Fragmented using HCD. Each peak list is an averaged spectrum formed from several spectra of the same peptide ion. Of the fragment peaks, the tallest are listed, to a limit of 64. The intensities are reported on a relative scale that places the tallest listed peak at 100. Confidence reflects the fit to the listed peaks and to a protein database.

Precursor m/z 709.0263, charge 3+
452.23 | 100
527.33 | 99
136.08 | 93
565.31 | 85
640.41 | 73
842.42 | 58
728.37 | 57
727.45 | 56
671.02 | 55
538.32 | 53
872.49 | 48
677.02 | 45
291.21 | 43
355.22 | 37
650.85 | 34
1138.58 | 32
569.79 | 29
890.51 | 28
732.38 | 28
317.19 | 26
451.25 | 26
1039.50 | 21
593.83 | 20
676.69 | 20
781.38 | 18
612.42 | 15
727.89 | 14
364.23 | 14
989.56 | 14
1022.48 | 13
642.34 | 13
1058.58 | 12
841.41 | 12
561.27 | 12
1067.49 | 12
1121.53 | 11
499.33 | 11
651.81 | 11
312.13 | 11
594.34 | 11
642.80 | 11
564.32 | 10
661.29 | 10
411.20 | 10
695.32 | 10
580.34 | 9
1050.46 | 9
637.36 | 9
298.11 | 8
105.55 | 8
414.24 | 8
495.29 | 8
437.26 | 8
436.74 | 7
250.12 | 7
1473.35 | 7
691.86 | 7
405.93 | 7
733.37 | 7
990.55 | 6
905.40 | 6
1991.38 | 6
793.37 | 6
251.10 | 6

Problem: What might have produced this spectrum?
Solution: (itraq4)-TAPIISYVS(ph)QNYIC(cam)K(itraq4) (probable, 90%); else (itraq4)-TAPIISYVSQNY(ph)IC(cam)K(itraq4) (unlikely, 5%)
Positional isomers that this scan does not fully resolve.

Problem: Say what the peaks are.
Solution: 291.21 [y1], 451.25 [y2], 564.32 [y3], 841.41 [y5], 317.19 [b2], 414.24 [b3], 527.33 [b4], 640.41 [b5], 727.45 [b6], 890.51 [b7], 989.56 [b8], 872.49 [b7-H2O], 1058.58 [b9-H3PO4], 1138.58 [b9-H2O], 499.33 [a4], 612.42 [a5], 136.08 [imm. Y]

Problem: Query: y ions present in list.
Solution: y1, y2, y3 and y5.

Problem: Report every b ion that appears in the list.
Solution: b2, b3, b4, b5, b6, b7 and b8.

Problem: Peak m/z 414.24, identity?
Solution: Peak at m/z 414.24, assigned b3: the first 3 residues (TAP), charge 1+.